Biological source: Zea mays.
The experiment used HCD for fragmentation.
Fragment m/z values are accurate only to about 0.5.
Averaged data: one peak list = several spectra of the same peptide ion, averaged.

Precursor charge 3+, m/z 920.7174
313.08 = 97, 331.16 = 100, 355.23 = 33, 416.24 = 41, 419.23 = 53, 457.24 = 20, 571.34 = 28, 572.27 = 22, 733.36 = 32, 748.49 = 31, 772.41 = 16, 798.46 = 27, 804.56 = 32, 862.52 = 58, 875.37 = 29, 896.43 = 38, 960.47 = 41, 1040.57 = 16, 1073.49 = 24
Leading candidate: DGSAISTDQPNEDVEELNLM(+15.99)S(+79.97)PM(+15.99)R, very likely, 90%
Mods: oxidation on M20, phosphorylation on S21 and oxidation on M23; Theoretical neutral mass: 2759.1303 Da; Matched intensity: 56%; Bond coverage: 6 of 23
Peak labels: 331.16 b4+ | 313.08 b4-H2O+ | 419.23 y3+ | 960.47 y7+ | 416.24 a5+ | 733.36 y5+ | 875.37 b9+ | 1073.49 y8+